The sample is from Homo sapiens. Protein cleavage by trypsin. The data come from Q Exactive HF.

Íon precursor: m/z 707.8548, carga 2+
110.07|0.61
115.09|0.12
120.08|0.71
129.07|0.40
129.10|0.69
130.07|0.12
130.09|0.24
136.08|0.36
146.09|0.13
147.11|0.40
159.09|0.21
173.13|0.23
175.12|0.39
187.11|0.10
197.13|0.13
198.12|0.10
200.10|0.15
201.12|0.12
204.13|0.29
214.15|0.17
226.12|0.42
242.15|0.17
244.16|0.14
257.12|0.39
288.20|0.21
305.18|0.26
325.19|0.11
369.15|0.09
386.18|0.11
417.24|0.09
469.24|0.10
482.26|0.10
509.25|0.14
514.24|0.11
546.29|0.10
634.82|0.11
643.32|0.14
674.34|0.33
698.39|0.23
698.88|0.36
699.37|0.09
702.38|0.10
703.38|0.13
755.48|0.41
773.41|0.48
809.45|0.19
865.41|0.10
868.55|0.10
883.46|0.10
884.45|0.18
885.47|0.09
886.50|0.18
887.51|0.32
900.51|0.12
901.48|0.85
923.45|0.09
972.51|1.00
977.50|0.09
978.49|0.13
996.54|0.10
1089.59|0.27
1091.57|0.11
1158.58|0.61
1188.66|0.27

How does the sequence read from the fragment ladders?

Charge 2+ and m/z 707.8548 put the neutral mass of the precursor at 1413.695 Da.

y series (read from the C-terminus; start 19.018, water plus a proton):
y1 175.12: +156.10 = R
y2 288.20: +113.08 = L/I
y3 417.24: +129.04 = E
y4 546.29: +129.05 = E
y5 674.34: +128.05 = Q
y6 773.41: +99.07 = V
y7 901.48: +128.07 = Q
y8 972.51: +71.03 = A
y9 1158.58: +186.07 = W
The whole peptide (MH+) lies 256.12 above the last y ion, matching maybe Q + Q

Starting from a proton (1.007), the b series reads from the N-terminus:
b(n) 129.07: +128.06 = perhaps Q, or A + G (order unknown)
b(n) 257.12: +128.05 = Q
b(n) 514.24: +257.12 = perhaps A + W, or E + K, or E + Q (order unknown)

Combined: [128.06 Da]QWAQVQEELR. These steps give only the mass of each gap. Each L may be isoleucine.

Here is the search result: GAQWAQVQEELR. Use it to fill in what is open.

GA accounts for the 128.06 gap (calc. 128.059).
Peptide mass: 1413.700 Da (calculated).

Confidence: 99%
Peak annotations: 129.07 b2, 159.09 imm W, 175.12 y1, 257.12 b3, 288.20 y2, 386.18 AQW internal, 417.24 y3, 514.24 b5, 546.29 y4, 634.82 y10-H2O²⁺, 674.34 y5, 773.41 y6, 883.46 y7-H2O, 884.45 y7-NH3, 901.48 y7, 972.51 y8, 1158.58 y9